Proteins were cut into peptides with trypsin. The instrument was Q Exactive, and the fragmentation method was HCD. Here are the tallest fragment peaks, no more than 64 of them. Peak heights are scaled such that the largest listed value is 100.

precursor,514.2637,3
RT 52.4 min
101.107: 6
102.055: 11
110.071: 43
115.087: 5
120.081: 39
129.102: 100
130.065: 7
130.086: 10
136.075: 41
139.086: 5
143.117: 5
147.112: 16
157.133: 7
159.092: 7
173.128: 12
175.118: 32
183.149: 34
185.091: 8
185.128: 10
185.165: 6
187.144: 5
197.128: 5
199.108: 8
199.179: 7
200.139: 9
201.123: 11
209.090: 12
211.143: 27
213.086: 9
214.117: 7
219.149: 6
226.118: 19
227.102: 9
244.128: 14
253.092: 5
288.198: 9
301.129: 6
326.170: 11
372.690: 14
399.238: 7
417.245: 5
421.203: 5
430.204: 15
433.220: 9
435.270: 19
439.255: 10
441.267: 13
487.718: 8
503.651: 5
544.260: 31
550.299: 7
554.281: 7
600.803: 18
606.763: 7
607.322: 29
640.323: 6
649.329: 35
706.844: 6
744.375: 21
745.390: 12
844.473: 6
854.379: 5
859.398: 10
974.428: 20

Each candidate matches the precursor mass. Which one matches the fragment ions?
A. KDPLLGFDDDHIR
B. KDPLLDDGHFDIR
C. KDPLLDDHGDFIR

C, that is, KDPLLDDHGDFIR.

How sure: 0.99
Annotated peaks: 110.071: H immonium; 120.081: F immonium; 649.329: y11++; 183.149: PL-CO internal; 175.118: y1; 544.260: y9++; 607.322: y5; 211.143: PL internal; 744.375: y6; 974.428: y8; 435.270: y3; 226.118: b2-H2O; 600.803: y10++; 430.204: y7++; 244.128: b2; 372.690: y6++; 326.170: DPL internal; 859.398: y7; 439.255: DPLL internal; 433.220: y11+++; 288.198: y2; 227.102: b2-NH3; 213.086: DP internal; 487.718: y8++; 185.091: DP-CO internal; 550.299: y4; 554.281: PLLDD internal; 706.844: y12++; 101.107: a1; 640.323: y11-H2O++; 421.203: y7-H2O++; 253.092: DH internal